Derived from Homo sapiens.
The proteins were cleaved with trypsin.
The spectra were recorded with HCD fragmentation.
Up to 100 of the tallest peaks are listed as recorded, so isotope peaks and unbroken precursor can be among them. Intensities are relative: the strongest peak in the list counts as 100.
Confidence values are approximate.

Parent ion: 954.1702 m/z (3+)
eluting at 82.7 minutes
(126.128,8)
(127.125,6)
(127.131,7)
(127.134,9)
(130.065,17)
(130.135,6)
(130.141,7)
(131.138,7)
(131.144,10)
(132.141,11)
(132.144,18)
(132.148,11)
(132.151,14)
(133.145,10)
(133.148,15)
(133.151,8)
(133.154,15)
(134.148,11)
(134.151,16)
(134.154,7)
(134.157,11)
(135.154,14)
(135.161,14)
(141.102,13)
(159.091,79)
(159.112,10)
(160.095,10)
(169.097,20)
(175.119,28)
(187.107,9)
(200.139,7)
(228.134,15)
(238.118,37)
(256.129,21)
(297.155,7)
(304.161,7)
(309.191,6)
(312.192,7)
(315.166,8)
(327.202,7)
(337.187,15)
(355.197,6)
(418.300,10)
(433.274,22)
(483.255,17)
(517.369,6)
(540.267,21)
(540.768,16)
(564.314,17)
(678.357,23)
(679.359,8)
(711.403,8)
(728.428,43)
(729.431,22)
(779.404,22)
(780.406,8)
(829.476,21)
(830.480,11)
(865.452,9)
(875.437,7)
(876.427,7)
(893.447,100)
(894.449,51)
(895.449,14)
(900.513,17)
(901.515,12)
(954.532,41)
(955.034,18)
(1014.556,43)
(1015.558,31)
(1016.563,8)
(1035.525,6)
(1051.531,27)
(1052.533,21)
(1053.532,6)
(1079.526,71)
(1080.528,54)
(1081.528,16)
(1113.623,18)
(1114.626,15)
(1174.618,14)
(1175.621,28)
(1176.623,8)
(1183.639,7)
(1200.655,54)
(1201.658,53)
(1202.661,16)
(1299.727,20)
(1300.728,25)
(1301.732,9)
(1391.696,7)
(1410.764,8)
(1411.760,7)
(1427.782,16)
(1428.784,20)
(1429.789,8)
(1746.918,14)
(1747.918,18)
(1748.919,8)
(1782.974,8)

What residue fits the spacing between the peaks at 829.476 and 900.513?
gap=71.037; residue=alanine (A); residue mass=71.037

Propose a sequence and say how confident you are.
  (+304.21)-QMNTNWPASVQVSVNATPLTIER, 0.99

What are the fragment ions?
tag reporter 126.128
tag reporter 127.125
tag reporter 127.131
tag reporter 127.134
tag reporter 130.135
tag reporter 130.141
tag reporter 131.138
tag reporter 131.144
tag reporter 132.141
tag reporter 132.144
tag reporter 132.148
tag reporter 132.151
tag reporter 133.145
tag reporter 133.148
tag reporter 133.151
tag reporter 133.154
tag reporter 134.148
tag reporter 134.151
tag reporter 134.154
tag reporter 134.157
tag reporter 135.154
tag reporter 135.161
internal-PA-28 141.102
Imm-W 159.091
internal-SV-28 159.112
Imm-W iso1 160.095
internal-PA 169.097
y1 175.119
internal-SV 187.107
internal-VQ-28 200.139
internal-VQ 228.134
internal-PAS-18 238.118
internal-PAS 256.129
internal-SVQ-18 297.155
y2 304.161
internal-TPL 312.192
internal-SVQ 315.166
internal-VQV 327.202
internal-PASV 355.197
b1 433.274
internal-PASVQ 483.255
b2 564.314
b3 678.357
b3 iso1 679.359
y6-17 711.403
y6 728.428
y6 iso1 729.431
b4 779.404
b4 iso1 780.406
y7 829.476
y7 iso1 830.480
a5 865.452
b5-18 875.437
b5-17 876.427
b5 893.447
b5 iso1 894.449
b5 iso2 895.449
y8 900.513
y8 iso1 901.515
y9 1014.556
y9 iso1 1015.558
y9 iso2 1016.563
a6 1051.531
a6 iso1 1052.533
a6 iso2 1053.532
b6 1079.526
b6 iso1 1080.528
b6 iso2 1081.528
y10 1113.623
y10 iso1 1114.626
y11-17 1183.639
y11 1200.655
y11 iso1 1201.658
y11 iso2 1202.661
y12 1299.727
y12 iso1 1300.728
y12 iso2 1301.732
y13-17 1410.764
y13-17 iso1 1411.760
y13 1427.782
y13 iso1 1428.784
y13 iso2 1429.789

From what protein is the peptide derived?
Zinc finger MIZ domain-containing protein 2 (ZMIZ2, Q8NF64), residues 478 to 500; number of other genes with the same peptide: 1.

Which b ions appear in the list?
b1, b2, b3, b4, b5 and b6.

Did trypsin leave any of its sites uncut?
No.